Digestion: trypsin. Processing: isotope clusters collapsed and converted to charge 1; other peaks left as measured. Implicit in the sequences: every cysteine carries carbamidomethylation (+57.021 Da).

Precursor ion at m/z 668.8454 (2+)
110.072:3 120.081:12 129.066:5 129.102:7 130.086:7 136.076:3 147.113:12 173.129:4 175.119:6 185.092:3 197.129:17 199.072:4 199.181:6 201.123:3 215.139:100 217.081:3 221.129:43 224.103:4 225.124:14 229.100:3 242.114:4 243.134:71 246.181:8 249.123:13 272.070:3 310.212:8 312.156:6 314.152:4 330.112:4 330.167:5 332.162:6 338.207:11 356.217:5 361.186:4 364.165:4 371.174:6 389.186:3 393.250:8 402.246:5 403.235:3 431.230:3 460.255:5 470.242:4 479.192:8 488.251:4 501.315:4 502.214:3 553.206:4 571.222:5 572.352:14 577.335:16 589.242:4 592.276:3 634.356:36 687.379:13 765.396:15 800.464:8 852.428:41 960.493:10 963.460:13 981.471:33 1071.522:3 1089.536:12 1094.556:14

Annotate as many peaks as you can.
147.113 = y1, 246.181 = y2, 393.250 = y3, 577.335 = y5, 634.356 = y6, 765.396 = y7, 852.428 = y8, 981.471 = y9, 1094.556 = y10, 243.134 = b2, 356.217 = b3, 129.102 = y1-H2O, 130.086 = y1-NH3, 963.460 = y9-H2O, 225.124 = b2-H2O, 338.207 = b3-H2O, 215.139 = a2, 185.092 = internal-PS, 199.072 = internal-ES-H2O, 217.081 = internal-ES, 224.103 = internal-GPS-H2O, 242.114 = internal-GPS, 312.156 = internal-IES-H2O, 314.152 = internal-PSF-H2O, 330.167 = internal-IES, 332.162 = internal-PSF, 431.230 = internal-PSFV, 120.081 = imm F

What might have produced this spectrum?
ELIESMGPSFVK
Certainty: high
Alternative assignments: -

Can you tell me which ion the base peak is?
The ion a2 accounts for m/z 215.139: the first 2 residues (EL), charge 1+, minus CO.